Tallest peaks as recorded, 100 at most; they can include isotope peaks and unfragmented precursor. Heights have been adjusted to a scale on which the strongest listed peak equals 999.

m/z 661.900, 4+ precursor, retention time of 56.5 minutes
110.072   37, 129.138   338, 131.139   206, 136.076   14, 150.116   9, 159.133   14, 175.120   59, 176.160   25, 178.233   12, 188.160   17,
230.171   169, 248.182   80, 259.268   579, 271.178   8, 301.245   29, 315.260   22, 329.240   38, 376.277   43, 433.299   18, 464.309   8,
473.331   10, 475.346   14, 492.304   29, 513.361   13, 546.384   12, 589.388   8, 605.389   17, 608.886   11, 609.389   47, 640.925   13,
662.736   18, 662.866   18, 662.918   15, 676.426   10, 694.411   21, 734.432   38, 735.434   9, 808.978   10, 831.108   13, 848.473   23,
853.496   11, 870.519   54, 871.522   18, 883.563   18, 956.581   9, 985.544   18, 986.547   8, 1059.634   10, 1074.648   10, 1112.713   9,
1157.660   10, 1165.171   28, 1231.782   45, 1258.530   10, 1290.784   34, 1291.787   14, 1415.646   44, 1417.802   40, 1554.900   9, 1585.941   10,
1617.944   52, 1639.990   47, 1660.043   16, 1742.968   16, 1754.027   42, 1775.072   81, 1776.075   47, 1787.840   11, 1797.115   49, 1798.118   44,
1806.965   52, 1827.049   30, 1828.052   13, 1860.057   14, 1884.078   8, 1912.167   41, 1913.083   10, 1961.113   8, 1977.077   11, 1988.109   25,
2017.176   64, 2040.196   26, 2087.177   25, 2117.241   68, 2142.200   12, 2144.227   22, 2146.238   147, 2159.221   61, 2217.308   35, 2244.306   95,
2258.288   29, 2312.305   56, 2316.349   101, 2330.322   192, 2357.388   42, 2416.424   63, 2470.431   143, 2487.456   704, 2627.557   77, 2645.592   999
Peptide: (tmt)-VYLENPK(tmt)K(tmt)DQNQVILR (secure)
Modifications: a TMT 6/10/11-plex tag on the N-terminus, a TMT 6/10/11-plex tag on K7 and a TMT 6/10/11-plex tag on K8
Theoretical neutral mass: 2643.5681 Da
Intensity explained: 27%
Backbone bonds with an ion: 11 of 15
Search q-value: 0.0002
Protein match: Sporulation protein YdcC (ydcC, P96619)
Position in protein: 77-92
Taxon: Bacillus subtilis
Neutral mass: 2643.571 Da
What each peak is: 175.120 [y1]; 870.519 [y7]; 985.544 [y8]; 1797.115 [y11]; 2040.196 [y13]; 2316.349 [y15]; 329.240 [b1]; 492.304 [b2]; 605.389 [b3]; 734.432 [b4]; 848.473 [b5]; 1660.043 [b8]; 1775.072 [b9]; 2017.176 [b11]; 2244.306 [b13]; 2357.388 [b14]; 271.178 [y2-NH3]; 853.496 [y7-NH3]; 301.245 [a1]; 464.309 [a2]; 136.076 [Y immonium]; 230.171 [whole tag]; 129.138 [tag reporter]; 131.139 [tag reporter]; 735.434 [b4 isotope]; 871.522 [y7 isotope]; 986.547 [y8 isotope]; 1776.075 [b9 isotope]; 1798.118 [y11 isotope]

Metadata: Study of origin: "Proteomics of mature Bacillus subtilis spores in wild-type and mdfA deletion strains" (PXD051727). Species: Bacillus subtilis PY79. Conditions of this sample: strain: PY79; material: mature spores; extract: high pH reversed-phase peptide fraction; fraction: 7. Digested with trypsin. For these measurements the instrument was Orbitrap Fusion.